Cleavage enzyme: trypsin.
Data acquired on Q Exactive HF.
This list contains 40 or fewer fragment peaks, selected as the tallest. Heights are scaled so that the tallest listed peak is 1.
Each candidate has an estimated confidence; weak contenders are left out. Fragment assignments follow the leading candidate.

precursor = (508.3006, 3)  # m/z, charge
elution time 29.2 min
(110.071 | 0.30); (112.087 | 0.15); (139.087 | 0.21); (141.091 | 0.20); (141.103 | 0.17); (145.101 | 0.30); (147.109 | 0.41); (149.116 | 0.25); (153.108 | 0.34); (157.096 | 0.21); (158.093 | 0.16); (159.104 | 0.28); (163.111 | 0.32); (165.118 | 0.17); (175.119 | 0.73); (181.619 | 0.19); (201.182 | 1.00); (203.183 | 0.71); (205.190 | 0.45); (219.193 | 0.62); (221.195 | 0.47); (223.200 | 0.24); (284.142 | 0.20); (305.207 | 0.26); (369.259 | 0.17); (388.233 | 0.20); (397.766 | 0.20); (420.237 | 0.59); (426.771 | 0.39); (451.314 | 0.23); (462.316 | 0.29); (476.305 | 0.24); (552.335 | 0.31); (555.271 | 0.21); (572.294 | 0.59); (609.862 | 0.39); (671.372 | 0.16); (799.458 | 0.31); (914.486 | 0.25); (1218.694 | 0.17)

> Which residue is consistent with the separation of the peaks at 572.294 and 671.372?
Observed 99.078, residue mass 99.068, matched to valine (V).

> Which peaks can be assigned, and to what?
  175.119 y1 +R
  572.294 y4 +PWN
  671.372 y5 +V
  552.335 y6(2+) +K[iTRAQ8plex]
  420.237 b1 +[iTRAQ8plex]-N[Deamidated]
  426.771 b2(2+) +K[iTRAQ8plex]
  476.305 b3(2+) +V
  158.093 y1-NH3
  555.271 y4-NH3
  112.087 Imm-R-NH3

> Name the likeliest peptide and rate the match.
[iTRAQ8plex]-N[Deamidated]K[iTRAQ8plex]VPWNR
Est. probability: 0.98

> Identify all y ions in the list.
y1, y4, y5 and y6.

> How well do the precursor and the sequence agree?
Theory gives m/z 508.3032; the error is then -5.1 ppm.

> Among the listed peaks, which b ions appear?
b1, b2 and b3.